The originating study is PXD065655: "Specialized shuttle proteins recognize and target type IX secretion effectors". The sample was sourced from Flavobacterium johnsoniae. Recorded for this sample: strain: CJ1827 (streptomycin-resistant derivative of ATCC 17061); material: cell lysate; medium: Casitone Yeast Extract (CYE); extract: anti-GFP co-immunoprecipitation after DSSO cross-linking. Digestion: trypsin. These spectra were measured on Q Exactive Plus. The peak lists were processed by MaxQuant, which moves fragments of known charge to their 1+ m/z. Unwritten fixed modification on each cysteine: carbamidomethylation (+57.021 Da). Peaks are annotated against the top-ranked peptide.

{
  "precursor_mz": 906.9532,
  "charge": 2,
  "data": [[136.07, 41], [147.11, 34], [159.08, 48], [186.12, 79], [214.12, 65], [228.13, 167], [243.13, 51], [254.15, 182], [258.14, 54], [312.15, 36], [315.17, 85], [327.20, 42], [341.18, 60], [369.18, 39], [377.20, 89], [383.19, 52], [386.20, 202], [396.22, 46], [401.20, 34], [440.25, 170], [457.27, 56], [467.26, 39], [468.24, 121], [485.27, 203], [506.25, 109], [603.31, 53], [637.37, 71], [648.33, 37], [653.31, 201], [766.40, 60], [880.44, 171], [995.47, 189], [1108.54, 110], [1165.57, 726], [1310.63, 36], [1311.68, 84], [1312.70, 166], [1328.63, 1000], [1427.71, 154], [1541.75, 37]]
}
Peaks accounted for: 147.11 [y1 +K]; 377.20 [y3 +TE]; 506.25 [y4 +E]; 653.31 [y5 +F]; 766.40 [y6 +L]; 880.44 [y7 +N]; 995.47 [y8 +D]; 1108.54 [y9 +L]; 1165.57 [y10 +G]; 1328.63 [y11 +Y]; 1427.71 [y12 +V]; 1541.75 [y13 +N]; 159.08 [b2 +AS]; 386.20 [b4 +LN]; 485.27 [b5 +V]; 648.33 [b6 +Y]; 258.14 [y2-H2O]; 1310.63 [y11-H2O]; 254.15 [b3-H2O]; 369.18 [b4-NH3]; 467.26 [b5-H2O]; 468.24 [b5-NH3]; 457.27 [a5]; 186.12 [int. NV-CO]; 214.12 [int. NV]; 228.13 [int. LN]; 315.17 [int. SLN]; 327.20 [int. LNV]; 136.07 [Y immonium]
Possible sequences:
* ASLNVYGLDNLFETEK 99%
Chemical formula: C81H125N19O28
Cleavages seen: 13 of 15
Protein: Uncharacterized protein (SAMN05444388_104378, A0A1M5N236)
Residues: 47-62
Species: Flavobacterium johnsoniae
Stretches of unproven order: A1-S2, T14-E15